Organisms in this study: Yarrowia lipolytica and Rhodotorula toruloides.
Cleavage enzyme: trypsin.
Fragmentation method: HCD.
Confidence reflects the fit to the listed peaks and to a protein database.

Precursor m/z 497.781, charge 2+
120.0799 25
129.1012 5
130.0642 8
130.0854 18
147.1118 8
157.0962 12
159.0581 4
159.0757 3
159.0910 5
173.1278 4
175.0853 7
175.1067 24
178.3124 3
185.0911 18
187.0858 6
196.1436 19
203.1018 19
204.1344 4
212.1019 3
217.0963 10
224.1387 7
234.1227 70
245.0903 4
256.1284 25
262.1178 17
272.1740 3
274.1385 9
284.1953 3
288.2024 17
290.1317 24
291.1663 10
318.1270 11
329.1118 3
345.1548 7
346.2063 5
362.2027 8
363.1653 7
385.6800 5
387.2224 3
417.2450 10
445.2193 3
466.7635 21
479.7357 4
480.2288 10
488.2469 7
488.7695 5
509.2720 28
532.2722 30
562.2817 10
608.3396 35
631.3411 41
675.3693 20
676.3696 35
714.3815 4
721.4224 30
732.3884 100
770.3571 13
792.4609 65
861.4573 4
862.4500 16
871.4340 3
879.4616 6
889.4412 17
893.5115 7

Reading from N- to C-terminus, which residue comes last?
K, lysine.

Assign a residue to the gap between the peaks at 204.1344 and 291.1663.
Subtraction gives 87.0319, which matches the residue mass of serine (S) (87.0320).

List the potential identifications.
TTALVFASGK
Match confidence: secure

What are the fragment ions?
120.0799 → imm(F)
129.1012 → y1-H2O
130.0854 → y1-NH3
147.1118 → y1
175.1067 → a2
185.0911 → b2-H2O
203.1018 → b2
204.1344 → y2
256.1284 → b3-H2O
274.1385 → b3
284.1953 → int. ALV
291.1663 → y3
362.2027 → y4
363.1653 → int. FASG
387.2224 → b4
488.7695 → precursor-H2O++
509.2720 → y5
608.3396 → y6
721.4224 → y7
792.4609 → y8
893.5115 → y9

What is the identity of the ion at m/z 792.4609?
m/z 792.4609 is identified as y8, representing the last 8 residues (ALVFASGK), charge 1+.

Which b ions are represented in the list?
b2, b3 and b4.